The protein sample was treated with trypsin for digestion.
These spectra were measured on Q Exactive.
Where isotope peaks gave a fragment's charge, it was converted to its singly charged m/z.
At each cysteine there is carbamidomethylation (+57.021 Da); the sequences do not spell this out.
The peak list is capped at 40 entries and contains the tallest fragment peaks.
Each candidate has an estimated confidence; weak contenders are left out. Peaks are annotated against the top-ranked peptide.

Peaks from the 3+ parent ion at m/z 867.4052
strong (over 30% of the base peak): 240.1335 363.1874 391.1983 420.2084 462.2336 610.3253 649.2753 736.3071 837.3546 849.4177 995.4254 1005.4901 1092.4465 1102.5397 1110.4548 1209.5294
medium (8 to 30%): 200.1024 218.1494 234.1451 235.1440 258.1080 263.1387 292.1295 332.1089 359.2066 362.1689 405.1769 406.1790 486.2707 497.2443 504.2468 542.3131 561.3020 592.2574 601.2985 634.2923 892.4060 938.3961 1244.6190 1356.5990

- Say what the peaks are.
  {"218.1494": "y2 +AK", "420.2084": "y4 +SD", "592.2574": "y6 +GD", "649.2753": "y7 +G", "736.3071": "y8 +S", "837.3546": "y9 +T", "938.3961": "y10 +T", "995.4254": "y11 +G", "1110.4548": "y12 +D", "1209.5294": "y13 +V", "1356.5990": "y14 +F", "263.1387": "b2 +VY", "391.1983": "b3 +Q", "462.2336": "b4 +A", "561.3020": "b5 +V", "892.4060": "b8 +TDD", "1005.4901": "b9 +L", "1102.5397": "b10 +P", "1244.6190": "b12 +AA", "1092.4465": "y12-H2O", "235.1440": "a2", "200.1024": "internal QA", "240.1335": "internal PAA", "292.1295": "internal YQ", "332.1089": "internal TDD", "362.1689": "internal FVD", "486.2707": "internal PAAFV", "601.2985": "internal PAAFVD"}

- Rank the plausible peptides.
  VYQAVTDDLPAAFVDGTTSGGDSDAK
How sure: 99%

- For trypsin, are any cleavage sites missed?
  No site was missed.

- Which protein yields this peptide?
  Repulsive guidance molecule B (RGMB, Q6NW40), residues 231 to 256.

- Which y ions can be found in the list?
  y2, y4, y6, y7, y8, y9, y10, y11, y12, y13 and y14.